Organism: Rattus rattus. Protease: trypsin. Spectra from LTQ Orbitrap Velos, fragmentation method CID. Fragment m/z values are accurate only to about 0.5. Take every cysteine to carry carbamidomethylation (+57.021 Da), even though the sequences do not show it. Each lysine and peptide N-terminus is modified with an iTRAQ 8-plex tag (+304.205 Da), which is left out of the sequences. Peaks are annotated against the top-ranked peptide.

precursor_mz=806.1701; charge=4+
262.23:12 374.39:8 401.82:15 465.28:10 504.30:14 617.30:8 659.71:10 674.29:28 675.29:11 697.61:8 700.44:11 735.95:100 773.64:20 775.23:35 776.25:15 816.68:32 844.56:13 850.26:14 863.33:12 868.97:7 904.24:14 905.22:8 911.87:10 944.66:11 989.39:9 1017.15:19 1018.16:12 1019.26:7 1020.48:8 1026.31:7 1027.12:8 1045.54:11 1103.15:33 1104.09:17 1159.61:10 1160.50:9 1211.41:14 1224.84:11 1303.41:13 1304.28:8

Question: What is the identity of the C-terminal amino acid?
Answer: That is arginine (R).

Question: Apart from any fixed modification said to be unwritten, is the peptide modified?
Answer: No, nothing to report.

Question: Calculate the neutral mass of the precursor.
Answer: With 1.00728 as the proton mass, (m/z − 1.00728) × 4 = 3220.651 Da.

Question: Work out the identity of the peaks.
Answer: 262.23 -> y2+; 504.30 -> y4+; 617.30 -> y5+; 674.29 -> y6+; 775.23 -> y7+; 904.24 -> y8+; 911.87 -> y15++; 401.82 -> b4++; 700.44 -> b9++; 989.39 -> b13++; 659.71 -> b13+++; 1045.54 -> b14++; 697.61 -> b14+++; 1103.15 -> b15++; 735.95 -> b15+++; 1159.61 -> b16++; 773.64 -> b16+++; 816.68 -> b17+++; 850.26 -> b18+++; 1303.41 -> b19++; 868.97 -> b19+++; 944.66 -> b21+++; 1026.31 -> b6-NH3+; 675.29 -> y6+ isotope; 776.25 -> y7+ isotope; 905.22 -> y8+ isotope

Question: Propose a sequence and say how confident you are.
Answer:
  ERPDLQLQDRYEEIDLETGILESR - 99%